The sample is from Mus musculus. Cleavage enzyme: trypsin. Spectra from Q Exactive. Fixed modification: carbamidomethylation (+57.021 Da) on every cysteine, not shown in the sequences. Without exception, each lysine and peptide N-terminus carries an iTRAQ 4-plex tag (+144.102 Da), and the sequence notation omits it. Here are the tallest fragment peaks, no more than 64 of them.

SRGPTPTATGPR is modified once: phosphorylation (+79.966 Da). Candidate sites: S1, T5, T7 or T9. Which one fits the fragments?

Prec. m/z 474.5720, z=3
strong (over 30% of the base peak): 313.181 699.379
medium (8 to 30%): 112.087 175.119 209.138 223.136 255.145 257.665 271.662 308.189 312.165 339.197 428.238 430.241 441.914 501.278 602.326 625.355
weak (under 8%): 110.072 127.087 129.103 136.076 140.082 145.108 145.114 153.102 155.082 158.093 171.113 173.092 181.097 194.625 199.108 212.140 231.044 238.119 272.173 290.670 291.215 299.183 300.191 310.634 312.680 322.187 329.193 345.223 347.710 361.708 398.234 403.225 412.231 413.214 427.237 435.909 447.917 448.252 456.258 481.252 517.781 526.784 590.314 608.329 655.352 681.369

When tested against y6 at 602.326 and y7 at 699.379, the placement at T5 holds and the placement at T7 does not. A fit to b2^2+ at 194.625, b3^2+ at 223.136 and b4^2+ at 271.662 is obtained with T5 and not with S1. Agreement with y5 at 501.278, y6 at 602.326 and y7 at 699.379 is found for T5 but not for T9. The residue carrying it is T5: SRGPT[Phospho]PTATGPR.

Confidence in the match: 99%
Peak labels:
  313.181 b5-H3PO4^2+
  699.379 y7
  441.914 precursor-H3PO4^3+
  175.119 y1
  602.326 y6
  501.278 y5
  428.238 b3-NH3
  430.241 y4
  223.136 b3^2+
  255.145 y2-NH3
  271.662 b4^2+
  625.355 b5-H3PO4
  112.087 imm R-NH3
  312.165 y3-NH3
  412.231 y4-H2O
  158.093 y1-NH3
  329.193 y3
  361.708 b6-H3PO4^2+
  171.113 int. PT-CO
  181.097 int. PT-H2O
  199.108 int. PT
  145.108 cleaved tag
  681.369 y7-H2O
  413.214 y4-NH3
  194.625 b2^2+
  155.082 int. GP
  272.173 y2
  526.784 b10-H3PO4^2+
  127.087 int. GP-CO
  173.092 int. TA